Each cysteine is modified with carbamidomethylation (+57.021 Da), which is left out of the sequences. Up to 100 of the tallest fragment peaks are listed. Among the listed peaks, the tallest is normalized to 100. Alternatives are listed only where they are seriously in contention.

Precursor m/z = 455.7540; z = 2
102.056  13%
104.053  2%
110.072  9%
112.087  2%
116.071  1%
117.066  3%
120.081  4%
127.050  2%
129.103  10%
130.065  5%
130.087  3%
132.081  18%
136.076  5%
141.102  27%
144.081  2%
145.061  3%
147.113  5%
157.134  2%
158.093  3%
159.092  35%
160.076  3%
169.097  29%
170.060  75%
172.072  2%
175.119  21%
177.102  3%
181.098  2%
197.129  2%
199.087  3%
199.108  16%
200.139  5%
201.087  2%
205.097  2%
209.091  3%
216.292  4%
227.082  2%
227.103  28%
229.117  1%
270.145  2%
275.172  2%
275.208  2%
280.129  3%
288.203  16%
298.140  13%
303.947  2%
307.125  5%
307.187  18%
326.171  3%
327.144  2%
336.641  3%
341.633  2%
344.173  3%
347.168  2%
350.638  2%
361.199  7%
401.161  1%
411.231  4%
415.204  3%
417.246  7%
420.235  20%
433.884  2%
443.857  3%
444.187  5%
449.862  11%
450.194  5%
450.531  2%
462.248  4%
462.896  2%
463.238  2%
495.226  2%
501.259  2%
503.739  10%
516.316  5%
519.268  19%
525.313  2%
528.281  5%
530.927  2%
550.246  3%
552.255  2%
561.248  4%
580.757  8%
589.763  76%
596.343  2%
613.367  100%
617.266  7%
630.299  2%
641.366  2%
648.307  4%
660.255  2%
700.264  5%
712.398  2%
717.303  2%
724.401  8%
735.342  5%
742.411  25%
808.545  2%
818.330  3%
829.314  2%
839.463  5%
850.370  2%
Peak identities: 613.37 (y(5)); 169.10 (b(2)); 141.10 (a(2)); 742.41 (y(6)); 175.12 (y(1)); 420.24 (y(7)^2); 307.19 (y(5)^2); 288.20 (y(2)); 298.14 (b(3)); 102.06 (imm(E)); 724.40 (y(6)-18); 417.25 (y(3)); 516.32 (y(4)); 839.46 (y(7)); 411.23 (y(7)-18^2); 280.13 (b(3)-18); 158.09 (y(1)-17); 326.17 (int EPV); 270.15 (a(3)); 112.09 (imm(R-17)); 596.34 (y(5)-17)
Top hit: APEPVEIR (confident, 99%)
Molecular formula: C40H67N11O13; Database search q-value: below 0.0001; Taxon: Mus musculus
Probable co-eluting peptide: WGDRDSEGTWR (3+), giving 361.20 (y(2)); 462.25 (y(3)); 519.27 (y(4)); 648.31 (y(5)); 735.34 (y(6)); 850.37 (y(7))

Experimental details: Material from Mus musculus was analysed. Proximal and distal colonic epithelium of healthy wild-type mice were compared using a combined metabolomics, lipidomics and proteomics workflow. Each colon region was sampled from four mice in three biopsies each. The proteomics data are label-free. The sample: genotype: wild type; health: healthy. The digestion used trypsin. Acquisition details: instrument Q Exactive HF-X, fragmentation HCD.